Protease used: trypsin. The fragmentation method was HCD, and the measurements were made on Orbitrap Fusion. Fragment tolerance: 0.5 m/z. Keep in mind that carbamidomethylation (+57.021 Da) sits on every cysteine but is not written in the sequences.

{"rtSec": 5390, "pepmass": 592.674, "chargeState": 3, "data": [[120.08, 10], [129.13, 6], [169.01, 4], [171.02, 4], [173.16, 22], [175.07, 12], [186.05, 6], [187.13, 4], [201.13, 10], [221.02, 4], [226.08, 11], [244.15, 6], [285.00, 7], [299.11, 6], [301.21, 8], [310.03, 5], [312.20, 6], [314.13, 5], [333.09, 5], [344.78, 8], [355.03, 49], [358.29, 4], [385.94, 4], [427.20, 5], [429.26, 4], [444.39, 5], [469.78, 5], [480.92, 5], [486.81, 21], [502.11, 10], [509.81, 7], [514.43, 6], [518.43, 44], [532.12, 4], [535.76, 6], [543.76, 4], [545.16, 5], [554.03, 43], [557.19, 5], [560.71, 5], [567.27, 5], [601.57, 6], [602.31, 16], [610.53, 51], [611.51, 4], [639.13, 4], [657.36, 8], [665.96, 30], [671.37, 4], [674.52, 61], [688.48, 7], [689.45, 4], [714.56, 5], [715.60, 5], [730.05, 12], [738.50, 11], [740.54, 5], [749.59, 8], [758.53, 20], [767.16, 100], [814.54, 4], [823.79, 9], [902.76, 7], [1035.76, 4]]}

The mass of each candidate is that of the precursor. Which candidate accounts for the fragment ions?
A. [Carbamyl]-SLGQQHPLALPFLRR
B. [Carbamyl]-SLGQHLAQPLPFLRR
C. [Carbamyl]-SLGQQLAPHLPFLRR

C; [Carbamyl]-SLGQQLAPHLPFLRR. Matched b and y fragment ions: 14 for A, 12 for B and 18 for C.

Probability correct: 85%
Peak assignments:
120.08 imm(F)
175.07 y1
226.08 b2-18
244.15 b2
301.21 b3
429.26 b4
444.39 y3
518.43 y8^2
554.03 y9^2
557.19 b5
610.53 y10^2
674.52 y11^2
688.48 y5
689.45 y5 M+1
738.50 y12^2
767.16 y13^2
823.79 y14^2
1035.76 y8